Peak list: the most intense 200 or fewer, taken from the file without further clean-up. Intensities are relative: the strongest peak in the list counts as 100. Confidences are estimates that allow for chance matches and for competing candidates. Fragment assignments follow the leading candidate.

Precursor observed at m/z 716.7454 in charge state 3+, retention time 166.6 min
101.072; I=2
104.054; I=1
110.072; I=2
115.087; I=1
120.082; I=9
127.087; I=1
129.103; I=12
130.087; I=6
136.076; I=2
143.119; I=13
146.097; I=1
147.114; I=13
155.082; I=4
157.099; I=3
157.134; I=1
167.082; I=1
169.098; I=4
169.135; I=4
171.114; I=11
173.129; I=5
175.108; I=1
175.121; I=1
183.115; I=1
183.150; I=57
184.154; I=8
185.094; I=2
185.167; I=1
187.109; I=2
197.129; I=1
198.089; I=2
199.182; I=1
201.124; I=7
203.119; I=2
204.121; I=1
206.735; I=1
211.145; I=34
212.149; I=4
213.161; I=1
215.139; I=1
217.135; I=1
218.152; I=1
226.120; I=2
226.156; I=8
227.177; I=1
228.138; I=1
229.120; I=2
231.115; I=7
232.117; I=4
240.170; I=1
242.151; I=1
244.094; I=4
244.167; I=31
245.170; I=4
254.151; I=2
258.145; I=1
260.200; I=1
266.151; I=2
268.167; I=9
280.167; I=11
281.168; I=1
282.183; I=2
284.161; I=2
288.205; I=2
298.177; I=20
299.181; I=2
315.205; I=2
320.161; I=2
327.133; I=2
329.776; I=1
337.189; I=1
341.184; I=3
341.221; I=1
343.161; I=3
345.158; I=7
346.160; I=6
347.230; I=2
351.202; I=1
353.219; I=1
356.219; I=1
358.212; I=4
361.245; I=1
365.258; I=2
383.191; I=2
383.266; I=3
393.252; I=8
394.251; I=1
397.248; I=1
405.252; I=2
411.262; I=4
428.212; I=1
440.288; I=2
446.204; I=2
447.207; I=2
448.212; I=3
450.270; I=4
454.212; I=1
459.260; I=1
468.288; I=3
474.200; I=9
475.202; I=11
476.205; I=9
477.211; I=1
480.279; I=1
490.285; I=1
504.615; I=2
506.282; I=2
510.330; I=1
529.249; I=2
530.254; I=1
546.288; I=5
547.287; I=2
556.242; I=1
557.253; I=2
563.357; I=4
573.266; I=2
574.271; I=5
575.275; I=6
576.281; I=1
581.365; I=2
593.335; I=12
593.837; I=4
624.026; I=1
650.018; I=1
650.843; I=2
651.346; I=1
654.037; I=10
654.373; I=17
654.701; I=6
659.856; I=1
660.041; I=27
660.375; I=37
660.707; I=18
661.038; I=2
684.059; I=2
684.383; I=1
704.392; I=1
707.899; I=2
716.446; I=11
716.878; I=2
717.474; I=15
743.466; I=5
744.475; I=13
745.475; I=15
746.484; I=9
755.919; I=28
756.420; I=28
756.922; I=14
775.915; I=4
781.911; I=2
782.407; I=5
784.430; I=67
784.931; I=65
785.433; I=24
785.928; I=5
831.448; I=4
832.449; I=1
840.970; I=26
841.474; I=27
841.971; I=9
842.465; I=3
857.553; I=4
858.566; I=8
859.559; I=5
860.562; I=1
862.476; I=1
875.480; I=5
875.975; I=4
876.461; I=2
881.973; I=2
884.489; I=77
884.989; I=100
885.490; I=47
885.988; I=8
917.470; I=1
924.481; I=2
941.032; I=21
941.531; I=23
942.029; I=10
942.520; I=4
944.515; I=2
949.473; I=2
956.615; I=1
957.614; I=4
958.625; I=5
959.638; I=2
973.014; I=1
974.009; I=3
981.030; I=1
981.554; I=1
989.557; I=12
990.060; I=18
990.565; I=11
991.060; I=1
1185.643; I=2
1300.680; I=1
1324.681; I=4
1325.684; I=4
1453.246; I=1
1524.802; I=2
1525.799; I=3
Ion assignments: 101.072 -> Imm-Q | 129.103 -> y1-H2O | 130.087 -> y1-NH3 | 143.119 -> a2 | 147.114 -> y1 | 171.114 -> b2 | 226.156 -> y2-H2O | 240.170 -> a3 | 244.167 -> y2 | 245.170 -> y2 13C | 258.145 -> int. SLG | 268.167 -> b3 | 280.167 -> int. PLS-H2O | 281.168 -> int. PLS-H2O 13C | 282.183 -> int. APL | 298.177 -> int. PLS | 299.181 -> int. PLS 13C | 341.184 -> y3-NH3 | 358.212 -> y3 | 383.191 -> int. GPID | 411.262 -> int. PLSL | 440.288 -> a5 | 450.270 -> b5-H2O | 459.260 -> y4 | 468.288 -> b5 | 546.288 -> y5 | 547.287 -> y5 13C | 563.357 -> b6-H2O | 581.365 -> b6 | 593.335 -> y10²⁺ | 593.837 -> y10²⁺ 13C | 650.843 -> y11²⁺ | 651.346 -> y11²⁺ 13C | 660.041 -> y18³⁺ | 660.375 -> y18³⁺ 13C | 660.707 -> y18³⁺ 13C2 | 661.038 -> y18³⁺ 13C3 | 755.919 -> y13²⁺ | 756.420 -> y13²⁺ 13C | 756.922 -> y13²⁺ 13C2 | 775.915 -> y14-NH3²⁺ | 784.430 -> y14²⁺ | 784.931 -> y14²⁺ 13C | 785.433 -> y14²⁺ 13C2 | 785.928 -> y14²⁺ 13C3 | 840.970 -> y15²⁺ | 841.474 -> y15²⁺ 13C | 841.971 -> y15²⁺ 13C2 | 842.465 -> y15²⁺ 13C3 | 875.480 -> y16-H2O²⁺ | 875.975 -> y16-H2O²⁺ 13C | 884.489 -> y16²⁺ | 884.989 -> y16²⁺ 13C | 885.490 -> y16²⁺ 13C2 | 885.988 -> y16²⁺ 13C3 | 941.032 -> y17²⁺ | 941.531 -> y17²⁺ 13C | 942.029 -> y17²⁺ 13C2 | 944.515 -> b18-NH3²⁺ | 989.557 -> y18²⁺ | 990.060 -> y18²⁺ 13C | 990.565 -> y18²⁺ 13C2 | 991.060 -> y18²⁺ 13C3 | 1300.680 -> y11
Ranking:
1) VAPLSLGPIDIERLQSTNPK	very strong, 99%
PTMs: none
Mass error: +9.0 ppm
Protein: Copper-transporting ATPase 2 (ATP7B, P35670)
Residues: 214-233
Protein's organism: Homo sapiens
Observed mass: 2147.214 Da
Order taken from the database: V1-A2, P8-I9, I11-Q15

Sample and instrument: Taxon: Homo sapiens. Experimental condition: method: Q Exactive, LC-MS/MS. Protease used: trypsin. Ions fragmented via HCD.